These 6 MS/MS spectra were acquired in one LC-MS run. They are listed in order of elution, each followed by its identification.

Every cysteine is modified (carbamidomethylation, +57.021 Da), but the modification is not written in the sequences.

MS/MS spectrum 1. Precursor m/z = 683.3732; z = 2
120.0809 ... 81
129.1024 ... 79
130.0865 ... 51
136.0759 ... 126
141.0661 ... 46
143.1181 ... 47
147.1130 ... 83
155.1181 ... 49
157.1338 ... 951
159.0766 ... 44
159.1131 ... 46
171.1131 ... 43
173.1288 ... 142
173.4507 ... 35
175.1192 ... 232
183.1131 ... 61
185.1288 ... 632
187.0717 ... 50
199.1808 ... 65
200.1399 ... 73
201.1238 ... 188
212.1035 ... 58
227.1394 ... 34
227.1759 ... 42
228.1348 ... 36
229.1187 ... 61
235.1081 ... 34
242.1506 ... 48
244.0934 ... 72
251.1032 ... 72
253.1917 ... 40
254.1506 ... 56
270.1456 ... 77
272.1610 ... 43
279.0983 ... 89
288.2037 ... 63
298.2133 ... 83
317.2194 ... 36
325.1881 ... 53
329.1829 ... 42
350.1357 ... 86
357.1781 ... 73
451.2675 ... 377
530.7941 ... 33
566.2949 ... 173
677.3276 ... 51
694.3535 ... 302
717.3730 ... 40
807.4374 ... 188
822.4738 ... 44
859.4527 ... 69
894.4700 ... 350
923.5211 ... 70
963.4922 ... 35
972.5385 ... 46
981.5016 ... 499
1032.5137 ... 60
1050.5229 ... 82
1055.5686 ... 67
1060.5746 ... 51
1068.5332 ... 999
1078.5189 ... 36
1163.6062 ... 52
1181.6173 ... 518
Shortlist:
1. AILSSSLQDYIR, probability 0.99
Formula: C60H100N16O20; Order taken from the database: A1-I2
Peak labels:
120.0809 ... 81 "none"
129.1024 ... 79 "none"
130.0865 ... 51 "none"
136.0759 ... 126 "imm Y"
141.0661 ... 46 "none"
143.1181 ... 47 "none"
147.1130 ... 83 "none"
155.1181 ... 49 "none"
157.1338 ... 951 "a2"
159.0766 ... 44 "none"
159.1131 ... 46 "none"
171.1131 ... 43 "none"
173.1288 ... 142 "LS-CO internal"
173.4507 ... 35 "none"
175.1192 ... 232 "y1"
183.1131 ... 61 "LS-H2O internal"
185.1288 ... 632 "b2"
187.0717 ... 50 "none"
199.1808 ... 65 "IL-CO internal"
200.1399 ... 73 "none"
201.1238 ... 188 "LS internal"
212.1035 ... 58 "none"
227.1394 ... 34 "none"
227.1759 ... 42 "IL internal"
228.1348 ... 36 "none"
229.1187 ... 61 "none"
235.1081 ... 34 "none"
242.1506 ... 48 "LQ internal"
244.0934 ... 72 "QD internal"
251.1032 ... 72 "DY-CO internal"
253.1917 ... 40 "none"
254.1506 ... 56 "none"
270.1456 ... 77 "none"
272.1610 ... 43 "none"
279.0983 ... 89 "DY internal"
288.2037 ... 63 "y2"
298.2133 ... 83 "b3"
317.2194 ... 36 "none"
325.1881 ... 53 "none"
329.1829 ... 42 "SLQ internal"
350.1357 ... 86 "none"
357.1781 ... 73 "LQD internal"
451.2675 ... 377 "y3"
530.7941 ... 33 "none"
566.2949 ... 173 "y4"
677.3276 ... 51 "y5-NH3"
694.3535 ... 302 "y5"
717.3730 ... 40 "none"
807.4374 ... 188 "y6"
822.4738 ... 44 "none"
859.4527 ... 69 "none"
894.4700 ... 350 "y7"
923.5211 ... 70 "none"
963.4922 ... 35 "y8-H2O"
972.5385 ... 46 "none"
981.5016 ... 499 "y8"
1032.5137 ... 60 "none"
1050.5229 ... 82 "y9-H2O"
1055.5686 ... 67 "none"
1060.5746 ... 51 "none"
1068.5332 ... 999 "y9"
1078.5189 ... 36 "none"
1163.6062 ... 52 "y10-H2O"
1181.6173 ... 518 "y10"

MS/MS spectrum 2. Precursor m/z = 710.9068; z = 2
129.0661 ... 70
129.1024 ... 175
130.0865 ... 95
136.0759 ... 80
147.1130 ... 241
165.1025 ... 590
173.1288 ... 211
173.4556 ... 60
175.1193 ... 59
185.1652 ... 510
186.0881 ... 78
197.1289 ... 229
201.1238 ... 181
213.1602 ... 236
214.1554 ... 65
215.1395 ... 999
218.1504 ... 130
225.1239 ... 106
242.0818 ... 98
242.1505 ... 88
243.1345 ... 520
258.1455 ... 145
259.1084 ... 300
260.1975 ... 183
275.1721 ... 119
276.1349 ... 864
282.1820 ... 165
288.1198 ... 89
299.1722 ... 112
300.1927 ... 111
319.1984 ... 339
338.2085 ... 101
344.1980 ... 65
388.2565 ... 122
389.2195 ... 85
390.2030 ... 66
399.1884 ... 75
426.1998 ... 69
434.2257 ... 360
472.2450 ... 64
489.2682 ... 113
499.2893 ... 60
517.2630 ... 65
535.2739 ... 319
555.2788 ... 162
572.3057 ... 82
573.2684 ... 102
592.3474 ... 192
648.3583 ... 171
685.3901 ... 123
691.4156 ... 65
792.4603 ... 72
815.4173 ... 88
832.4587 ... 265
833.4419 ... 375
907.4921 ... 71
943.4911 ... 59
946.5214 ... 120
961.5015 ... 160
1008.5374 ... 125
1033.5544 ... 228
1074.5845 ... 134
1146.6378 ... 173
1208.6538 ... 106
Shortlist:
1. IVSLTDTVGFIQK, probability 0.99
Formula: C65H109N15O20; Order taken from the database: I1-V2, G9-F10
Peak labels:
129.0661 ... 70 "none"
129.1024 ... 175 "y1-H2O"
130.0865 ... 95 "y1-NH3"
136.0759 ... 80 "none"
147.1130 ... 241 "y1"
165.1025 ... 590 "none"
173.1288 ... 211 "none"
173.4556 ... 60 "none"
175.1193 ... 59 "none"
185.1652 ... 510 "a2"
186.0881 ... 78 "none"
197.1289 ... 229 "none"
201.1238 ... 181 "none"
213.1602 ... 236 "b2"
214.1554 ... 65 "none"
215.1395 ... 999 "none"
218.1504 ... 130 "none"
225.1239 ... 106 "none"
242.0818 ... 98 "none"
242.1505 ... 88 "none"
243.1345 ... 520 "none"
258.1455 ... 145 "y2-NH3"
259.1084 ... 300 "none"
260.1975 ... 183 "none"
275.1721 ... 119 "y2"
276.1349 ... 864 "none"
282.1820 ... 165 "b3-H2O"
288.1198 ... 89 "none"
299.1722 ... 112 "none"
300.1927 ... 111 "b3"
319.1984 ... 339 "none"
338.2085 ... 101 "none"
344.1980 ... 65 "none"
388.2565 ... 122 "y3"
389.2195 ... 85 "FIQ internal"
390.2030 ... 66 "none"
399.1884 ... 75 "none"
426.1998 ... 69 "none"
434.2257 ... 360 "none"
472.2450 ... 64 "none"
489.2682 ... 113 "none"
499.2893 ... 60 "none"
517.2630 ... 65 "none"
535.2739 ... 319 "none"
555.2788 ... 162 "none"
572.3057 ... 82 "none"
573.2684 ... 102 "none"
592.3474 ... 192 "y5"
648.3583 ... 171 "none"
685.3901 ... 123 "none"
691.4156 ... 65 "y6"
792.4603 ... 72 "y7"
815.4173 ... 88 "none"
832.4587 ... 265 "none"
833.4419 ... 375 "none"
907.4921 ... 71 "y8"
943.4911 ... 59 "none"
946.5214 ... 120 "none"
961.5015 ... 160 "none"
1008.5374 ... 125 "y9"
1033.5544 ... 228 "b10"
1074.5845 ... 134 "none"
1146.6378 ... 173 "b11"
1208.6538 ... 106 "y11"

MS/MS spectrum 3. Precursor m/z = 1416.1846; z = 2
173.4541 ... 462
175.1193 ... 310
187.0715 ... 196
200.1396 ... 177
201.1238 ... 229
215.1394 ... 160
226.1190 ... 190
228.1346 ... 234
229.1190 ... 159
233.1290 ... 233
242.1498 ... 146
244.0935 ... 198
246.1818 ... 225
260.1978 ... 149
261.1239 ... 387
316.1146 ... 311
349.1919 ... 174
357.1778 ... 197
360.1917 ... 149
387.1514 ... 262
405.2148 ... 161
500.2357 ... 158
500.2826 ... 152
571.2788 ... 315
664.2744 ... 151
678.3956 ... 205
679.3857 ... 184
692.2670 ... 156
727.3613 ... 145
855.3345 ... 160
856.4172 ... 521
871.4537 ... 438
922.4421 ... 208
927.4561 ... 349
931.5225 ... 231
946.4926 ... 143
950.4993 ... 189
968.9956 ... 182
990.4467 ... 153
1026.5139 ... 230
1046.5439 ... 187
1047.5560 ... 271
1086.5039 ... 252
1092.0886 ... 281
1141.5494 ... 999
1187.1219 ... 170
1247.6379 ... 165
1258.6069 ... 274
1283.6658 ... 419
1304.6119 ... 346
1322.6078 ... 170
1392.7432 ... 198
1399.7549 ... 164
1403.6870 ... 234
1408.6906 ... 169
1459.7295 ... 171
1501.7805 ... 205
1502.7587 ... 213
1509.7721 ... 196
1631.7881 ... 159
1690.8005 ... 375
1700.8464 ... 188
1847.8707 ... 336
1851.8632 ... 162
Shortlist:
1. ADEALNIGLVNHVYPQETLM[Oxidation]EEAMK, probability 0.90
Formula: C122H195N31O42S2; Order taken from the database: A1-D2, N6-I7, G8-H12, V13-Y14, P15-E22, A23-K25
Peak labels:
173.4541 ... 462 "none"
175.1193 ... 310 "none"
187.0715 ... 196 "b2"
200.1396 ... 177 "none"
201.1238 ... 229 "none"
215.1394 ... 160 "none"
226.1190 ... 190 "none"
228.1346 ... 234 "none"
229.1190 ... 159 "none"
233.1290 ... 233 "none"
242.1498 ... 146 "none"
244.0935 ... 198 "none"
246.1818 ... 225 "none"
260.1978 ... 149 "none"
261.1239 ... 387 "y2-NH3"
316.1146 ... 311 "b3"
349.1919 ... 174 "y3"
357.1778 ... 197 "none"
360.1917 ... 149 "none"
387.1514 ... 262 "b4"
405.2148 ... 161 "none"
500.2357 ... 158 "b5"
500.2826 ... 152 "none"
571.2788 ... 315 "none"
664.2744 ... 151 "none"
678.3956 ... 205 "none"
679.3857 ... 184 "none"
692.2670 ... 156 "none"
727.3613 ... 145 "b7"
855.3345 ... 160 "none"
856.4172 ... 521 "none"
871.4537 ... 438 "none"
922.4421 ... 208 "none"
927.4561 ... 349 "none"
931.5225 ... 231 "none"
946.4926 ... 143 "none"
950.4993 ... 189 "none"
968.9956 ... 182 "none"
990.4467 ... 153 "none"
1026.5139 ... 230 "none"
1046.5439 ... 187 "none"
1047.5560 ... 271 "none"
1086.5039 ... 252 "none"
1092.0886 ... 281 "none"
1141.5494 ... 999 "none"
1187.1219 ... 170 "none"
1247.6379 ... 165 "b12"
1258.6069 ... 274 "y11-CH4SO"
1283.6658 ... 419 "none"
1304.6119 ... 346 "none"
1322.6078 ... 170 "y11"
1392.7432 ... 198 "none"
1399.7549 ... 164 "none"
1403.6870 ... 234 "none"
1408.6906 ... 169 "none"
1459.7295 ... 171 "none"
1501.7805 ... 205 "none"
1502.7587 ... 213 "none"
1509.7721 ... 196 "b14"
1631.7881 ... 159 "none"
1690.8005 ... 375 "none"
1700.8464 ... 188 "none"
1847.8707 ... 336 "none"
1851.8632 ... 162 "none"

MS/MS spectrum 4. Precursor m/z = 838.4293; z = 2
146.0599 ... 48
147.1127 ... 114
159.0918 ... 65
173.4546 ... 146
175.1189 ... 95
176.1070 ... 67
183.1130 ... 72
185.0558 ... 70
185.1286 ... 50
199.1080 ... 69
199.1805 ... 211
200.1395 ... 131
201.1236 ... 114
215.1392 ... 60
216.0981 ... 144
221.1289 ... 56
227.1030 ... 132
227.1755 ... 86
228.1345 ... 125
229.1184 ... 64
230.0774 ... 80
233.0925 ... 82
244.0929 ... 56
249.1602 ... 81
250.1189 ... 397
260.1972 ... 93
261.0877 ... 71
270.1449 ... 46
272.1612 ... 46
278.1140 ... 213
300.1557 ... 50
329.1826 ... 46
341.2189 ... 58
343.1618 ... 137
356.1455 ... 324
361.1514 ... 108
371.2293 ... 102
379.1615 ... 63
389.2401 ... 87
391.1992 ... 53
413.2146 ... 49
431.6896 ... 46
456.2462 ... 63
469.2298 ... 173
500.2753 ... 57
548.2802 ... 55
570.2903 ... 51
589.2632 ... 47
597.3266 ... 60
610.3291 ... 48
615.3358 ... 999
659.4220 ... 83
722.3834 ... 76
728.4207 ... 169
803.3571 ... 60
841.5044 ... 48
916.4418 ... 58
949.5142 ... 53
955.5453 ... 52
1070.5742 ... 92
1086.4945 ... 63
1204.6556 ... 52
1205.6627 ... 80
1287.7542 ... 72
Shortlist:
1. NYTNIDNIIPEELK, probability 0.99
Formula: C74H118N18O26; Order taken from the database: N1-Y2, N4-I5, P10-E11
Peak labels:
146.0599 ... 48 "none"
147.1127 ... 114 "y1"
159.0918 ... 65 "none"
173.4546 ... 146 "none"
175.1189 ... 95 "none"
176.1070 ... 67 "none"
183.1130 ... 72 "none"
185.0558 ... 70 "none"
185.1286 ... 50 "none"
199.1080 ... 69 "PE-CO internal"
199.1805 ... 211 "II-CO internal"
200.1395 ... 131 "NI-CO internal"
201.1236 ... 114 "ID-CO internal"
215.1392 ... 60 "none"
216.0981 ... 144 "TN internal"
221.1289 ... 56 "none"
227.1030 ... 132 "PE internal"
227.1755 ... 86 "II internal"
228.1345 ... 125 "NI internal"
229.1184 ... 64 "ID internal"
230.0774 ... 80 "DN internal"
233.0925 ... 82 "none"
244.0929 ... 56 "none"
249.1602 ... 81 "none"
250.1189 ... 397 "a2"
260.1972 ... 93 "y2"
261.0877 ... 71 "b2-NH3"
270.1449 ... 46 "none"
272.1612 ... 46 "none"
278.1140 ... 213 "b2"
300.1557 ... 50 "none"
329.1826 ... 46 "TNI internal"
341.2189 ... 58 "NII internal"
343.1618 ... 137 "NID internal"
356.1455 ... 324 "PEE internal"
361.1514 ... 108 "b3-H2O"
371.2293 ... 102 "y3-H2O"
379.1615 ... 63 "b3"
389.2401 ... 87 "y3"
391.1992 ... 53 "none"
413.2146 ... 49 "none"
431.6896 ... 46 "none"
456.2462 ... 63 "IDNI internal"
469.2298 ... 173 "IPEE internal"
500.2753 ... 57 "y4-H2O"
548.2802 ... 55 "none"
570.2903 ... 51 "none"
589.2632 ... 47 "b5-NH3"
597.3266 ... 60 "y5-H2O"
610.3291 ... 48 "none"
615.3358 ... 999 "y5"
659.4220 ... 83 "none"
722.3834 ... 76 "none"
728.4207 ... 169 "y6"
803.3571 ... 60 "none"
841.5044 ... 48 "y7"
916.4418 ... 58 "none"
949.5142 ... 53 "none"
955.5453 ... 52 "y8"
1070.5742 ... 92 "y9"
1086.4945 ... 63 "none"
1204.6556 ... 52 "none"
1205.6627 ... 80 "none"
1287.7542 ... 72 "none"

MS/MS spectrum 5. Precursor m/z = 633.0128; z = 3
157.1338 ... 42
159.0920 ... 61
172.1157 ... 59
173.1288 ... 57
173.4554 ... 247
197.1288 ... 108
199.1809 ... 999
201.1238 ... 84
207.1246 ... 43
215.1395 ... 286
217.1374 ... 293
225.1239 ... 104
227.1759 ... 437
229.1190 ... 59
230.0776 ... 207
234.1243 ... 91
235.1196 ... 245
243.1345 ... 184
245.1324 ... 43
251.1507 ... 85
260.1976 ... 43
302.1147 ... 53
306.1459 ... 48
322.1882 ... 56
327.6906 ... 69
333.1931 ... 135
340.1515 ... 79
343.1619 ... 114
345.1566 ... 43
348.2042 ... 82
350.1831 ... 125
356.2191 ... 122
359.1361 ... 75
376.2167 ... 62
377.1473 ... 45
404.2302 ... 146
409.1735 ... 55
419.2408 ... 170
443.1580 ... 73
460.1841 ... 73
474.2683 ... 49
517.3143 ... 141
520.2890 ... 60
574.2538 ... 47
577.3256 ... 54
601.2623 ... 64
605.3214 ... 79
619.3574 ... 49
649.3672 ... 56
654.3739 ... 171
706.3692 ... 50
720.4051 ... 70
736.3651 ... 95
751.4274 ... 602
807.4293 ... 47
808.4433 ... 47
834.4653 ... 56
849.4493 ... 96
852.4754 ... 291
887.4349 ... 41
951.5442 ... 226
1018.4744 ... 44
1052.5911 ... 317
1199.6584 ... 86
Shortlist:
1. LLELDNFTVTPHLAWK, probability 0.99
Formula: C90H137N21O24; Order taken from the database: L4-N6, W15-K16
Peak labels:
157.1338 ... 42 "none"
159.0920 ... 61 "imm W"
172.1157 ... 59 "none"
173.1288 ... 57 "TV-CO internal"
173.4554 ... 247 "none"
197.1288 ... 108 "none"
199.1809 ... 999 "a2"
201.1238 ... 84 "TV internal"
207.1246 ... 43 "PH-CO internal"
215.1395 ... 286 "LE-CO internal"
217.1374 ... 293 "none"
225.1239 ... 104 "LE-H2O internal"
227.1759 ... 437 "b2"
229.1190 ... 59 "LD internal"
230.0776 ... 207 "DN internal"
234.1243 ... 91 "none"
235.1196 ... 245 "PH internal"
243.1345 ... 184 "LE internal"
245.1324 ... 43 "none"
251.1507 ... 85 "HL internal"
260.1976 ... 43 "none"
302.1147 ... 53 "none"
306.1459 ... 48 "none"
322.1882 ... 56 "HLA internal"
327.6906 ... 69 "y5++"
333.1931 ... 135 "y2"
340.1515 ... 79 "none"
343.1619 ... 114 "LDN internal"
345.1566 ... 43 "none"
348.2042 ... 82 "PHL internal"
350.1831 ... 125 "none"
356.2191 ... 122 "b3"
359.1361 ... 75 "none"
376.2167 ... 62 "y6++"
377.1473 ... 45 "DNF internal"
404.2302 ... 146 "y3"
409.1735 ... 55 "none"
419.2408 ... 170 "PHLA internal"
443.1580 ... 73 "none"
460.1841 ... 73 "none"
474.2683 ... 49 "none"
517.3143 ... 141 "y4"
520.2890 ... 60 "none"
574.2538 ... 47 "none"
577.3256 ... 54 "none"
601.2623 ... 64 "none"
605.3214 ... 79 "PHLAW internal"
619.3574 ... 49 "none"
649.3672 ... 56 "none"
654.3739 ... 171 "y5"
706.3692 ... 50 "none"
720.4051 ... 70 "none"
736.3651 ... 95 "none"
751.4274 ... 602 "y6"
807.4293 ... 47 "none"
808.4433 ... 47 "none"
834.4653 ... 56 "y7-H2O"
849.4493 ... 96 "none"
852.4754 ... 291 "y7"
887.4349 ... 41 "none"
951.5442 ... 226 "y8"
1018.4744 ... 44 "none"
1052.5911 ... 317 "y9"
1199.6584 ... 86 "y10"

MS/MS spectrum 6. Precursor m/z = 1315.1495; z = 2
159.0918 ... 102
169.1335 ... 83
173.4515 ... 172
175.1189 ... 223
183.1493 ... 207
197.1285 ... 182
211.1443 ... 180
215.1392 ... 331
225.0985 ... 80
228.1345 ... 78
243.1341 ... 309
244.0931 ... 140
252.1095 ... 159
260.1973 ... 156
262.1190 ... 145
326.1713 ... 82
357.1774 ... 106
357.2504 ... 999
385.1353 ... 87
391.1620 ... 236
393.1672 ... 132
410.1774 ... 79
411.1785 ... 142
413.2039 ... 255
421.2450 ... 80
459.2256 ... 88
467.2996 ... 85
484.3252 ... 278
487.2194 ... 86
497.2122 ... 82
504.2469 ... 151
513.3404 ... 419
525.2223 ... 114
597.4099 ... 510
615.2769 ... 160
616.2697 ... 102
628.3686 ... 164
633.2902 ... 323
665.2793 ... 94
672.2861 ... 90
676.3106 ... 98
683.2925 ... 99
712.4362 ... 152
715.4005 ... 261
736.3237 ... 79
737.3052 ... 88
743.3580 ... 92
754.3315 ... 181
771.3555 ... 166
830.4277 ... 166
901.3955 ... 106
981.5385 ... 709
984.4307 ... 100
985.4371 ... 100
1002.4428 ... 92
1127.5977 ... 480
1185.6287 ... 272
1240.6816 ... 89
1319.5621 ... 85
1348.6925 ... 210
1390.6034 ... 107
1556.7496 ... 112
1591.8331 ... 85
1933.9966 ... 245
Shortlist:
1. WSHNSAAFTWMALPTVDSNGVPLK, probability 0.90
Formula: C120H177N31O34S; Order taken from the database: W1-H3, S5-A6, W10-M11, L13-N19, G20-V21, L23-K24
Peak labels:
159.0918 ... 102 "imm W"
169.1335 ... 83 "none"
173.4515 ... 172 "none"
175.1189 ... 223 "none"
183.1493 ... 207 "none"
197.1285 ... 182 "none"
211.1443 ... 180 "none"
215.1392 ... 331 "none"
225.0985 ... 80 "none"
228.1345 ... 78 "none"
243.1341 ... 309 "none"
244.0931 ... 140 "none"
252.1095 ... 159 "none"
260.1973 ... 156 "y2"
262.1190 ... 145 "none"
326.1713 ... 82 "none"
357.1774 ... 106 "none"
357.2504 ... 999 "y3"
385.1353 ... 87 "none"
391.1620 ... 236 "none"
393.1672 ... 132 "b3-H2O"
410.1774 ... 79 "HNSA internal"
411.1785 ... 142 "b3"
413.2039 ... 255 "PTVD internal"
421.2450 ... 80 "none"
459.2256 ... 88 "none"
467.2996 ... 85 "none"
484.3252 ... 278 "none"
487.2194 ... 86 "none"
497.2122 ... 82 "none"
504.2469 ... 151 "none"
513.3404 ... 419 "y5"
525.2223 ... 114 "b4"
597.4099 ... 510 "none"
615.2769 ... 160 "none"
616.2697 ... 102 "none"
628.3686 ... 164 "none"
633.2902 ... 323 "none"
665.2793 ... 94 "b6-H2O"
672.2861 ... 90 "none"
676.3106 ... 98 "none"
683.2925 ... 99 "b6"
712.4362 ... 152 "none"
715.4005 ... 261 "none"
736.3237 ... 79 "b7-H2O"
737.3052 ... 88 "b7-NH3"
743.3580 ... 92 "none"
754.3315 ... 181 "b7"
771.3555 ... 166 "none"
830.4277 ... 166 "none"
901.3955 ... 106 "b8"
981.5385 ... 709 "none"
984.4307 ... 100 "b9-H2O"
985.4371 ... 100 "b9-H2O M+1"
1002.4428 ... 92 "b9"
1127.5977 ... 480 "none"
1185.6287 ... 272 "none"
1240.6816 ... 89 "none"
1319.5621 ... 85 "b11"
1348.6925 ... 210 "none"
1390.6034 ... 107 "b12"
1556.7496 ... 112 "none"
1591.8331 ... 85 "none"
1933.9966 ... 245 "none"

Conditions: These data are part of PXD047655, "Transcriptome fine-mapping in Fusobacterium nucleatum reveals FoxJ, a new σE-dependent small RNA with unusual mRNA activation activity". Taxon: Fusobacterium nucleatum subsp. nucleatum ATCC 23726. The study maps transcript 5' and 3' ends in Fusobacterium nucleatum and characterises FoxJ, a sigma E-dependent small RNA. Proteomics compared cells overexpressing FoxJ from a plasmid with empty-plasmid controls, by analysis of an excised SDS gel band and by label-free total proteome analysis. Gel band excision with in-gel trypsin digestion, or reduction/alkylation, acetone precipitation, Lys-C/trypsin digestion of total protein; nanoLC-MS/MS on Orbitrap Fusion ETD with EASY-nLC 1000; MaxQuant label-free quantification. Experimental condition: strain: ATCC 23726; material: cells; genome: NZ_CP028109.1. The digest was prepared with trypsin. Which instrument and fragmentation? Orbitrap Fusion and HCD.